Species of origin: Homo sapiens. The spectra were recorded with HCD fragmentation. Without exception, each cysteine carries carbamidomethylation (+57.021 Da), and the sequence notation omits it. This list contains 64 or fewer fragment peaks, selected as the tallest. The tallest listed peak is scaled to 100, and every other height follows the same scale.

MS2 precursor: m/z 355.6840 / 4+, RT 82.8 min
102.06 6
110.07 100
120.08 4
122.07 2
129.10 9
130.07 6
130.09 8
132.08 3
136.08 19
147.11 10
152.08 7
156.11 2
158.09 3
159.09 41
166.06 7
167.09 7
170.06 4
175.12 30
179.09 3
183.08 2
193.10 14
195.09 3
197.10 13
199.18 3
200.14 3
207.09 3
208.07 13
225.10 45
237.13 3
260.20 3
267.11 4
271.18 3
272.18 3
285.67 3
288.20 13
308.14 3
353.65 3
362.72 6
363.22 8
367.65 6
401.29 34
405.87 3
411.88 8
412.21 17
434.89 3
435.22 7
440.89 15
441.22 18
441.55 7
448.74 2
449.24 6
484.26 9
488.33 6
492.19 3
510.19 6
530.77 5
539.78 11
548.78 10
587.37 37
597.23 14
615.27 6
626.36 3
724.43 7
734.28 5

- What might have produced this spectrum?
  VSHQ[+0.9840]AGDHWLIR, probability 99%

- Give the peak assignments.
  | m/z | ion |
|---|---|
| 110.07 | Imm-H |
| 158.09 | y(1)-NH3+ |
| 159.09 | Imm-W |
| 175.12 | y(1)+ |
| 197.10 | internal SH-CO |
| 207.09 | internal SH-H2O |
| 225.10 | internal SH |
| 267.11 | internal HQ[+0.9840] |
| 271.18 | y(2)-NH3+ |
| 285.67 | y(4)-NH3++ |
| 288.20 | y(2)+ |
| 362.72 | y(5)++ |
| 401.29 | y(3)+ |
| 411.88 | y(10)+++ |
| 440.89 | y(11)+++ |
| 441.22 | y(11)+++ isotope |
| 448.74 | y(7)++ |
| 484.26 | y(8)++ |
| 539.78 | y(9)-H2O++ |
| 548.78 | y(9)++ |
| 587.37 | y(4)+ |
| 724.43 | y(5)+ |

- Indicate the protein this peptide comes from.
  Major vault protein (MVP, Q14764), residues 349 to 360.